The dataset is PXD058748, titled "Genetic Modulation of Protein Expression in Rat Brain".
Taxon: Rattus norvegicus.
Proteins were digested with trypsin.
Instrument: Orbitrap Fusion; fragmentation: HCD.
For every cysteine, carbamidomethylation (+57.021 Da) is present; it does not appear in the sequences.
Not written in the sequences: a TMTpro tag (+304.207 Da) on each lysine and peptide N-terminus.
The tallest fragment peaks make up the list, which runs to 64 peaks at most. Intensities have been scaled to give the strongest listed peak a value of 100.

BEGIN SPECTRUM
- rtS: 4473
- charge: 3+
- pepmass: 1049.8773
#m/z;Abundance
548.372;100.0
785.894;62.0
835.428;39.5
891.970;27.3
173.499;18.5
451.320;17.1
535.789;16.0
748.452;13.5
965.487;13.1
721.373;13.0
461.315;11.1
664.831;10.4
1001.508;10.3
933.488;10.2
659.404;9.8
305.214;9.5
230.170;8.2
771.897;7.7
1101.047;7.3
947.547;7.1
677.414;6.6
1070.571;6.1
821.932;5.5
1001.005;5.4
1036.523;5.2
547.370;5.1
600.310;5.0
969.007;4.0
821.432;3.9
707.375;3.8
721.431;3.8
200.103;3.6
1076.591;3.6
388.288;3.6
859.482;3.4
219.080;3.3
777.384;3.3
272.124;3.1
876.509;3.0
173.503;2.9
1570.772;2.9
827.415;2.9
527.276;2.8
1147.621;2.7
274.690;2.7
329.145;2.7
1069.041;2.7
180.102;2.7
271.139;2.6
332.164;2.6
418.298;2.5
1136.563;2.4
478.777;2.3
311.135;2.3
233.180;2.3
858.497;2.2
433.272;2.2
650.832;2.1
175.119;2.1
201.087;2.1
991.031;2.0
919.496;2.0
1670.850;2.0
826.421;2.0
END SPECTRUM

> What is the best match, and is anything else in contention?
RPYPHDEELEVLM[Oxidation]AAEAQAEPK
Confidence in the match: confident, 99%

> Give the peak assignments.
200.103 [int(AQ)], 201.087 [int(AE)], 219.080 [int(M[Oxidation]A)], 271.139 [int(AQA)], 272.124 [int(AAE)], 274.690 [y2++], 305.214 [tag ion], 311.135 [int(EAQ-H2O)], 329.145 [int(EAQ)], 332.164 [int(LM[Oxidation]A)], 451.320 [y1], 461.315 [b1], 527.276 [b6-NH3++], 535.789 [b6++], 548.372 [y2], 600.310 [b7++], 659.404 [y3-H2O], 664.831 [b8++], 677.414 [y3], 721.373 [b9++], 721.431 [b3], 748.452 [y4], 777.384 [b10-NH3++], 785.894 [b10++], 826.421 [b11-H2O++], 835.428 [b11++], 858.497 [y5-H2O], 859.482 [y5-NH3], 876.509 [y5], 891.970 [b12++], 947.547 [y6], 965.487 [b13++], 1001.005 [b14++], 1001.508 [b14++ iso1], 1036.523 [b15++], 1070.571 [b6], 1076.591 [y7], 1101.047 [b16++], 1136.563 [b17++], 1147.621 [y8], 1570.772 [b10]

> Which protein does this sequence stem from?
Microtubule-associated protein 2 (Map2, P15146), residues 1329 to 1350.

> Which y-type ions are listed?
y1, y2, y3, y4, y5, y6, y7 and y8.